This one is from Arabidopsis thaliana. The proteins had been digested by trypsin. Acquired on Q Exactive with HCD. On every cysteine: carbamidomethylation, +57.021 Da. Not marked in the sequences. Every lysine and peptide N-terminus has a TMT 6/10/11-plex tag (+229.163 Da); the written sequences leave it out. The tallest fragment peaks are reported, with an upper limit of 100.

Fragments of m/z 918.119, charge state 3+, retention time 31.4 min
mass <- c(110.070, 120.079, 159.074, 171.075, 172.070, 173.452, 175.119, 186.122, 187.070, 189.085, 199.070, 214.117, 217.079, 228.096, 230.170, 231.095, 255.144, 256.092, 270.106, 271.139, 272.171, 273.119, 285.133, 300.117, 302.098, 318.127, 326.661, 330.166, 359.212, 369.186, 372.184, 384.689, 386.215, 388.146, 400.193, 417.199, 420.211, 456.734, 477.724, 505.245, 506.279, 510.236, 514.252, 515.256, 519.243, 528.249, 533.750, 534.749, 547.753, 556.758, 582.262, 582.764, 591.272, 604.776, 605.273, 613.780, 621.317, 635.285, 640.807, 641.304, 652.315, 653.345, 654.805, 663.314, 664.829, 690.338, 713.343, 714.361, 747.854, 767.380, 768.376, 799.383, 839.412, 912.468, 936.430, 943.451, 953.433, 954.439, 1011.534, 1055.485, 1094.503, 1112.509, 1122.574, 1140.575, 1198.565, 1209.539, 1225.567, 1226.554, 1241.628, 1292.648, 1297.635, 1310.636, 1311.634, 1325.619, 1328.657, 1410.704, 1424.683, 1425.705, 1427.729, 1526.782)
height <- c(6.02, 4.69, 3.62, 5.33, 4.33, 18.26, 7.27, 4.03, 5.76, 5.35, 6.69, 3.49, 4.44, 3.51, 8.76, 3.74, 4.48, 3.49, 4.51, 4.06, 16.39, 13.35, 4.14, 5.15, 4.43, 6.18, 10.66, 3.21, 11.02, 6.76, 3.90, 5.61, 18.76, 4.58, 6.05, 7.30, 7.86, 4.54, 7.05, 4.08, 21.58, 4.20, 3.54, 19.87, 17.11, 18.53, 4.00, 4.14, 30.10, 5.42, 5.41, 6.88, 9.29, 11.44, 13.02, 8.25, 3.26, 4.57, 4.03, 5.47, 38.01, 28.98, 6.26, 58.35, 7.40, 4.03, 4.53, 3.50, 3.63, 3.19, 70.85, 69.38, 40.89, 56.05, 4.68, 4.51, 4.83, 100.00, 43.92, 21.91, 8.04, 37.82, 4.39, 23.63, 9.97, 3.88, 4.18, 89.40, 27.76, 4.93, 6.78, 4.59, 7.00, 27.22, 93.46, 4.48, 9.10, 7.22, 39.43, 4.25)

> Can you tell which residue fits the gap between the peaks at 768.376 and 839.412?
The gap equals 71.036 and corresponds to alanine (A), which has a residue mass of 71.037.

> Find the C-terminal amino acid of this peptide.
Residue: arginine (R).

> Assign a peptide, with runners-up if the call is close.
  EFFDADTGNVVSTEVIFHENPR (99%)

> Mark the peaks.
imm H at 110.070 | imm F at 120.079 | int. TG at 159.074 | int. ST-H2O at 171.075 | int. GN at 172.070 | y1 at 175.119 | int. NV-CO at 186.122 | int. DA at 187.070 | int. ST at 189.085 | int. DT-H2O at 199.070 | int. NV at 214.117 | int. DT at 217.079 | whole tag at 230.170 | int. TE at 231.095 | y2-NH3 at 255.144 | int. GNV at 271.139 | y2 at 272.171 | int. TGN at 273.119 | int. FH at 285.133 | int. STE-H2O at 300.117 | int. DAD at 302.098 | int. STE at 318.127 | y5^2 at 326.661 | int. TEV at 330.166 | b1 at 359.212 | y3-NH3 at 369.186 | int. TGNV at 372.184 | y3 at 386.215 | int. DTGN at 388.146 | y6^2 at 400.193 | int. VSTE at 417.199 | y7^2 at 456.734 | b2 at 506.279 | y4 at 515.256 | y10^2 at 621.317 | y5-NH3 at 635.285 | y5 at 652.315 | b3 at 653.345 | y11^2 at 664.829 | y12^2 at 714.361 | b4 at 768.376 | y6 at 799.383 | b5 at 839.412 | y7 at 912.468 | b6-H2O at 936.430 | b6 at 954.439 | y8 at 1011.534 | b7 at 1055.485 | b8-H2O at 1094.503 | b8 at 1112.509 | y9-H2O at 1122.574 | y9 at 1140.575 | b9 at 1226.554 | y10 at 1241.628 | y11-H2O at 1310.636 | y11-NH3 at 1311.634 | b10 at 1325.619 | y11 at 1328.657 | y12-NH3 at 1410.704 | b11 at 1424.683 | y12 at 1427.729 | y13 at 1526.782

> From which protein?
(thale cress) hypothetical protein (AN1_LOCUS17500, A0A654FMW9), residues 207 to 228 (other genes whose proteins hold it: 3).

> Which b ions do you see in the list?
b1, b2, b3, b4, b5, b6, b7, b8, b9, b10 and b11.